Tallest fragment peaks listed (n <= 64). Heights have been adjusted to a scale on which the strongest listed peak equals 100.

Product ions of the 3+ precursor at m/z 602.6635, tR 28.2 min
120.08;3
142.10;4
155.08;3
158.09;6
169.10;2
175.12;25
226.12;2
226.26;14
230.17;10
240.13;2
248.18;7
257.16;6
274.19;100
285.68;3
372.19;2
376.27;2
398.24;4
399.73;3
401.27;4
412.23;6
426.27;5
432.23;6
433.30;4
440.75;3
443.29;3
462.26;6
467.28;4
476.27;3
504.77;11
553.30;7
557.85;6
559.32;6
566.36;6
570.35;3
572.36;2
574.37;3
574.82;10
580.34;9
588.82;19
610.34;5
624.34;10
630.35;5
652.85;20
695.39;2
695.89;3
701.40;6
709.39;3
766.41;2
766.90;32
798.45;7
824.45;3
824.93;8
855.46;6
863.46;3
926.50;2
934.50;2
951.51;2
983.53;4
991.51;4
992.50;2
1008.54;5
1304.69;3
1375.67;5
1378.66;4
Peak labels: y1 = 175.12 | y2 = 274.19 | y5 = 559.32 | y6 = 630.35 | y7 = 701.40 | y8 = 798.45 | y8²⁺ = 399.73 | y9 = 855.46 | y10 = 926.50 | y11 = 983.53 | b2 = 443.29 | b6²⁺ = 412.23 | b7²⁺ = 440.75 | b8 = 951.51 | b8²⁺ = 476.27 | b9 = 1008.54 | b9²⁺ = 504.77 | b10²⁺ = 553.30 | b11²⁺ = 588.82 | b12²⁺ = 624.34 | b13 = 1304.69 | b13²⁺ = 652.85 | b14²⁺ = 709.39 | b15²⁺ = 766.90 | y1-NH3 = 158.09 | y2-NH3 = 257.16 | y3-NH3 = 372.19 | b2-NH3 = 426.27 | b4-NH3 = 580.34 | b7-NH3 = 863.46 | b7-NH3²⁺ = 432.23 | b8-NH3 = 934.50 | b9-NH3 = 991.51 | int. PG = 155.08 | int. PA = 169.10 | int. AGP = 226.12 | int. PAA = 240.13 | cleaved tag = 230.17
Best hit: [TMT6plex]-GRPGPEGAGPAAGLDVR 99%
Mods: a TMT 6/10/11-plex tag on the N-terminus
Molecular formula: C74[13C]4H129N24[15N]O24
Theoretical neutral mass: 1804.9747 Da
Error: -3.3 ppm
Matched intensity: 75%
Backbone bonds with an ion: 12 of 16
From protein: Krueppel-like factor 16 (KLF16, Q9BXK1)
Residues: 28-44

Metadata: The sample analysed here came from Homo sapiens. Recorded for this sample: strain: SaOS-2; material: osteosarcoma cells; tmt mix: MST4 overexpression and empty vector control, three replicates each. The proteins had been digested by trypsin. Run on Orbitrap Fusion, fragmented with HCD.